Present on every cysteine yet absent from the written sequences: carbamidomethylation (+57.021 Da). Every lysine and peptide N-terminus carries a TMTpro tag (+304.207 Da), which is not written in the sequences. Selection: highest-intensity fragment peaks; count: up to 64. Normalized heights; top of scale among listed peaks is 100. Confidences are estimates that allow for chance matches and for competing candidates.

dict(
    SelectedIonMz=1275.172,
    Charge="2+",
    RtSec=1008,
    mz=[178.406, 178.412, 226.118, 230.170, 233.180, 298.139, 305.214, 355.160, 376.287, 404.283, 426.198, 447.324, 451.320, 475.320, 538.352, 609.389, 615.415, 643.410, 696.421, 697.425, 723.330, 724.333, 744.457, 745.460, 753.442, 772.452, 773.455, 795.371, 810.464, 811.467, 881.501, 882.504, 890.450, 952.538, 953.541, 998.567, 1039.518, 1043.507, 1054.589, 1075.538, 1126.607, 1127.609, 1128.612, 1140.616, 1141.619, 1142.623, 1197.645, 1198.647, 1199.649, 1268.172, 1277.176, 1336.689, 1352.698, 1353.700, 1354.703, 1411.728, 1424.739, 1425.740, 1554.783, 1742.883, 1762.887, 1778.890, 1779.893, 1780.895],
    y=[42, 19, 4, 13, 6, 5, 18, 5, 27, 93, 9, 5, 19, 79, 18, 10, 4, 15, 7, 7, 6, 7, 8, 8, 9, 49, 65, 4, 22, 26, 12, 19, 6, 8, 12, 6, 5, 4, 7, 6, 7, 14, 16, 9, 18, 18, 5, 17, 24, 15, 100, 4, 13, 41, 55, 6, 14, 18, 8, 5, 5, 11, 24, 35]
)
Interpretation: VAPAEPQEAPDSTAAGGSASK
Posterior probability: 99%
Modifications: only the fixed ones | Bond coverage: 15 of 20 | Protein match: Triokinase/FMN cyclase (TKFC, Q3LXA3) | Residues: 352-372 | Protein's organism: Homo sapiens | Neutral mass: 2548.329 Da | Order not fixed by the main ion series: P3-A4, P6-E8, P10-D11, S12-T13
What each peak is: 298.139 is internal-PAE | 305.214 is whole tag | 355.160 is internal-EPQ | 376.287 is a1+ | 404.283 is b1+ | 426.198 is internal-AEPQ | 447.324 is a2+ | 451.320 is y1+ | 475.320 is b2+ | 538.352 is y2+ | 609.389 is y3+ | 615.415 is a4+ | 643.410 is b4+ | 696.421 is y4+ | 744.457 is a5+ | 753.442 is y5+ | 772.452 is b5+ | 810.464 is y6+ | 881.501 is y7+ | 952.538 is y8+ | 1126.607 is b8+ | 1140.616 is y10+ | 1197.645 is b9+ | 1352.698 is y12+ | 1778.890 is b16-H2O+

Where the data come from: Source species: Homo sapiens. Sample details: strain: HCT116; material: cell lysate; extract: soluble fraction after 48-58 °C heat gradient; multiplexed treatments: water control, O-acetyl-ADP-ribose, ADP-ribose, nicotinamide, NAD, AMP (1 mM each). Cleavage enzyme: trypsin. How were the spectra acquired? On Orbitrap Fusion Lumos, using HCD.